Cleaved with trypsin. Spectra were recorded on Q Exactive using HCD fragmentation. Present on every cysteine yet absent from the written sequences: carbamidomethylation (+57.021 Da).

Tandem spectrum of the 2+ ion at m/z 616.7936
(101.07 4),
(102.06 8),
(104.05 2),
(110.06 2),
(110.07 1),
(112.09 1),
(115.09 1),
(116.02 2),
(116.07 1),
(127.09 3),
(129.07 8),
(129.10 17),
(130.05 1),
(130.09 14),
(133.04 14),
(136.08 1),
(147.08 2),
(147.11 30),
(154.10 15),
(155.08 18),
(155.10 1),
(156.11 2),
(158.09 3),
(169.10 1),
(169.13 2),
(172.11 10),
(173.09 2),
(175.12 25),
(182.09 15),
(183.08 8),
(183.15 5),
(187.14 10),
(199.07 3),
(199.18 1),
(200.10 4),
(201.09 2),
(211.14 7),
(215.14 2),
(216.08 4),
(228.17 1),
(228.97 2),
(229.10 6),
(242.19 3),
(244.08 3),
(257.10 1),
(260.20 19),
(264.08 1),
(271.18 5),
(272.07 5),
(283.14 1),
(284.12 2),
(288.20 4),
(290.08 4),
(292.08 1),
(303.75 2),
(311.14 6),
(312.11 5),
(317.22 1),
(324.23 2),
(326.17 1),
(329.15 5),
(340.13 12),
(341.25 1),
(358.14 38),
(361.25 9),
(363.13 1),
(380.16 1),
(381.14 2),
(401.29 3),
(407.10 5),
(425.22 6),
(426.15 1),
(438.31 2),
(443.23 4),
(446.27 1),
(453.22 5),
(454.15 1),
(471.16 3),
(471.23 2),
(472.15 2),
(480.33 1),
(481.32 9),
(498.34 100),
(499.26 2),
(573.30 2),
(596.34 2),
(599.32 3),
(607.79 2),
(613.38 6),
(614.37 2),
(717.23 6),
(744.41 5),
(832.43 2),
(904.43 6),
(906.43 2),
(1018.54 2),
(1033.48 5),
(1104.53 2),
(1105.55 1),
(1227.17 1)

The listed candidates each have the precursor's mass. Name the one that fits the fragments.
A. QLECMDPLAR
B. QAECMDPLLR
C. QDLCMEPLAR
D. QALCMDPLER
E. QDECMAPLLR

B (QAECMDPLLR).

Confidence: secure, 99%
Annotated peaks:
* 175.12 = y1
* 288.20 = y2
* 401.29 = y3
* 498.34 = y4
* 613.38 = y5
* 744.41 = y6
* 904.43 = y7
* 1033.48 = y8
* 1104.53 = y9
* 200.10 = b2
* 329.15 = b3
* 158.09 = y1-17
* 271.18 = y2-17
* 480.33 = y4-18
* 481.32 = y4-17
* 596.34 = y5-17
* 182.09 = b2-18
* 183.08 = b2-17
* 311.14 = b3-18
* 312.11 = b3-17
* 471.16 = b4-18
* 472.15 = b4-17
* 717.23 = b6-18
* 101.07 = a1
* 172.11 = a2
* 607.79 = prec-18^2+
* 173.09 = int AE-28
* 183.15 = int PL-28
* 201.09 = int AE
* 211.14 = int PL
* 264.08 = int CM-28
* 272.07 = int EC-18
* 290.08 = int EC
* 292.08 = int CM
* 324.23 = int PLL
* 326.17 = int DPL
* 407.10 = int CMD
* 102.06 = imm E
* 104.05 = imm M
* 112.09 = imm R-17
* 133.04 = imm C(cam)